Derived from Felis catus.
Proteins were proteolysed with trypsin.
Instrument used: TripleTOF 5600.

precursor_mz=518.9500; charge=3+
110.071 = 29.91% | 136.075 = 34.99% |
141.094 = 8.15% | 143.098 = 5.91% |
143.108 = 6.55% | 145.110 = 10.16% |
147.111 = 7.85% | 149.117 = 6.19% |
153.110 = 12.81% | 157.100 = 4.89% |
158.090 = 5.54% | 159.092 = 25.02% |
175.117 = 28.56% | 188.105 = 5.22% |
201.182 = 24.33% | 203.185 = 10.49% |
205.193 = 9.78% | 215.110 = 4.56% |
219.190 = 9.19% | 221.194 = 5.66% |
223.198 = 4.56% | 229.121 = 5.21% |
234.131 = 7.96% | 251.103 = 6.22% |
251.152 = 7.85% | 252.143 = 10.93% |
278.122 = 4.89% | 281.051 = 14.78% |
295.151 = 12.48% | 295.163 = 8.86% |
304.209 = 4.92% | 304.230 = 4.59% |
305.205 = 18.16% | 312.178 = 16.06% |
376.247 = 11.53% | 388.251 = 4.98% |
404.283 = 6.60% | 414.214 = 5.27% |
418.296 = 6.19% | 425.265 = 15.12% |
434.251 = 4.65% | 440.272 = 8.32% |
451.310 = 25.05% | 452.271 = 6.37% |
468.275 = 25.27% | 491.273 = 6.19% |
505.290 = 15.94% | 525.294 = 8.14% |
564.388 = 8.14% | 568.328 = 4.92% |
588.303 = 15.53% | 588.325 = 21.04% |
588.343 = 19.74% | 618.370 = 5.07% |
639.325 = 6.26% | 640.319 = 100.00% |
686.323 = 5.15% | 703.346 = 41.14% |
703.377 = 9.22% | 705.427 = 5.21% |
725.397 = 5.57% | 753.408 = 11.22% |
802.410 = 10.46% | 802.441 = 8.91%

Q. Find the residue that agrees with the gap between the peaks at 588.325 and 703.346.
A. The gap is 115.021, which matches aspartate (D), residue mass 115.027.

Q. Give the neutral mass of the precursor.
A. From (m/z − 1.00728) × 3 we get 1553.828 Da.

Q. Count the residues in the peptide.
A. Number of residues: 10.

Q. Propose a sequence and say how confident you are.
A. (+304.21)-YGDLVDYLHR (good, 90%)

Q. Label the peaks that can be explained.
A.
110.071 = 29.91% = imm H | 136.075 = 34.99% = imm Y |
141.094 = 8.15% = ? | 143.098 = 5.91% = ? |
143.108 = 6.55% = ? | 145.110 = 10.16% = ? |
147.111 = 7.85% = ? | 149.117 = 6.19% = ? |
153.110 = 12.81% = ? | 157.100 = 4.89% = ? |
158.090 = 5.54% = y1-NH3 | 159.092 = 25.02% = ? |
175.117 = 28.56% = y1 | 188.105 = 5.22% = ? |
201.182 = 24.33% = ? | 203.185 = 10.49% = ? |
205.193 = 9.78% = ? | 215.110 = 4.56% = ? |
219.190 = 9.19% = ? | 221.194 = 5.66% = ? |
223.198 = 4.56% = ? | 229.121 = 5.21% = ? |
234.131 = 7.96% = ? | 251.103 = 6.22% = ? |
251.152 = 7.85% = int LH | 252.143 = 10.93% = ? |
278.122 = 4.89% = ? | 281.051 = 14.78% = ? |
295.151 = 12.48% = y2-NH3 | 295.163 = 8.86% = ? |
304.209 = 4.92% = ? | 304.230 = 4.59% = ? |
305.205 = 18.16% = ? | 312.178 = 16.06% = y2 |
376.247 = 11.53% = ? | 388.251 = 4.98% = ? |
404.283 = 6.60% = ? | 414.214 = 5.27% = int YLH |
418.296 = 6.19% = ? | 425.265 = 15.12% = y3 |
434.251 = 4.65% = ? | 440.272 = 8.32% = ? |
451.310 = 25.05% = ? | 452.271 = 6.37% = ? |
468.275 = 25.27% = b1 | 491.273 = 6.19% = ? |
505.290 = 15.94% = ? | 525.294 = 8.14% = b2 |
564.388 = 8.14% = ? | 568.328 = 4.92% = ? |
588.303 = 15.53% = ? | 588.325 = 21.04% = y4 |
588.343 = 19.74% = ? | 618.370 = 5.07% = ? |
639.325 = 6.26% = ? | 640.319 = 100.00% = b3 |
686.323 = 5.15% = y5-NH3 | 703.346 = 41.14% = y5 |
703.377 = 9.22% = ? | 705.427 = 5.21% = ? |
725.397 = 5.57% = ? | 753.408 = 11.22% = b4 |
802.410 = 10.46% = y6 | 802.441 = 8.91% = ?

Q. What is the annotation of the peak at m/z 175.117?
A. m/z: 175.117 | Ion: y1 | Description: the last residue (R), charge 1+

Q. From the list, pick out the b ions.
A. b1, b2, b3 and b4.

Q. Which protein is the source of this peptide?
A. Platelet-derived growth factor receptor beta (PDGFRB, A0ABI7YSN9), residues 719 to 728.

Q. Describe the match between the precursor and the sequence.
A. The m/z calculates to 518.9454, so the error is +8.8 ppm.